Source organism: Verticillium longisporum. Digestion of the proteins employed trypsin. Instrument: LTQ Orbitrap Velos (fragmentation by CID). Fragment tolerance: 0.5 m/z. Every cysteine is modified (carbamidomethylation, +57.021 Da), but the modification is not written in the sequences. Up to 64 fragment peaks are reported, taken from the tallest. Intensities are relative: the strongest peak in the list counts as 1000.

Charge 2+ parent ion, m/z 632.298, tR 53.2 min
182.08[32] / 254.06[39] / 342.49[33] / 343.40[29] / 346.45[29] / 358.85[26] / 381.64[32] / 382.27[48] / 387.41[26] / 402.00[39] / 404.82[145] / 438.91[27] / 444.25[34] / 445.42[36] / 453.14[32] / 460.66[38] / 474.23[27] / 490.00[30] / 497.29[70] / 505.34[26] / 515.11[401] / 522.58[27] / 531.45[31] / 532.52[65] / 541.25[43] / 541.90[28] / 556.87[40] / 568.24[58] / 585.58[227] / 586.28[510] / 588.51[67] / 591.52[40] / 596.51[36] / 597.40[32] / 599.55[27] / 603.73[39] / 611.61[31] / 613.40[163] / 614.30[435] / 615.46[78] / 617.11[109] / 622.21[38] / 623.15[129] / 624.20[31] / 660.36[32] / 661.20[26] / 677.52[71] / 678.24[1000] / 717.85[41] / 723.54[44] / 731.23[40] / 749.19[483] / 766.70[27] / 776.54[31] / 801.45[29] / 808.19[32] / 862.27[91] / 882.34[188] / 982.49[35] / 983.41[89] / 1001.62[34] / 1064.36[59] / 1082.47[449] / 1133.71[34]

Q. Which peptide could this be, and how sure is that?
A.
* SDAQLYGFTVY, probability 99%

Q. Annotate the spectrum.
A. y1 at 182.08; y3 at 382.27; b5 at 515.11; y5-H2O at 568.24; y5 at 586.28; prec-H2O++ at 623.15; b6 at 678.24; y6-H2O at 731.23; y6 at 749.19; y7 at 862.27; b8 at 882.34; b9 at 983.41; b10-H2O at 1064.36; b10 at 1082.47

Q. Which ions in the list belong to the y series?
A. y1, y3, y5, y6 and y7.

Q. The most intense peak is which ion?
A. The peak at m/z 678.24 is the ion b6, which here means the first 6 residues (SDAQLY), charge 1+.